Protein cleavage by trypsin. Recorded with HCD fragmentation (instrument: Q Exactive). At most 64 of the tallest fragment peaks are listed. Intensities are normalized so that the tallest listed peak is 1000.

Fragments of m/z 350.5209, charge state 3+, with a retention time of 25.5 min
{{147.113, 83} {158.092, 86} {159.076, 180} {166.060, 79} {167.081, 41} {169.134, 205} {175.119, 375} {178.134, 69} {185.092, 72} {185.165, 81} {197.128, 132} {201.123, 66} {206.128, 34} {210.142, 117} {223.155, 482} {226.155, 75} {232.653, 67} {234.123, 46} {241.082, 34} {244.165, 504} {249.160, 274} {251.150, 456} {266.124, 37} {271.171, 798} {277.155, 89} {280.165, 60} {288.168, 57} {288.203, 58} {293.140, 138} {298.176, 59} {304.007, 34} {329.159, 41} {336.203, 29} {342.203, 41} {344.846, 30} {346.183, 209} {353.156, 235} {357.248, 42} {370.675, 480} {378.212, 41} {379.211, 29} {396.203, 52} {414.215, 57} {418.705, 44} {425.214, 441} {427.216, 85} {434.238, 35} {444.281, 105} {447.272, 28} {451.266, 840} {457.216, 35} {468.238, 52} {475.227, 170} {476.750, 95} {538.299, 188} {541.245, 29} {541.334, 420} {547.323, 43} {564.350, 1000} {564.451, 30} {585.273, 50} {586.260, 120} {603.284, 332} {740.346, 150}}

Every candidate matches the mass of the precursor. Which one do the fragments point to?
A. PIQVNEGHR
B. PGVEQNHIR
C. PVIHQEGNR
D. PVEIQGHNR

C, that is, PVIHQEGNR.

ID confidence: near certain, 99%
Peak labels: 158.09 y1-NH3+, 169.13 a2+, 175.12 y1+, 197.13 b2+, 288.17 b5++, 293.14 y5-H2O++, 329.16 y3-NH3+, 344.85 parent-NH3+++, 346.18 y3+, 370.68 y6++, 379.21 internal-IHQ, 418.71 y7-NH3++, 427.22 y7++, 447.27 b4+, 457.22 y4-H2O+, 468.24 y8-NH3++, 475.23 y4+, 476.75 y8++, 585.27 y5-H2O+, 586.26 y5-NH3+, 603.28 y5+, 740.35 y6+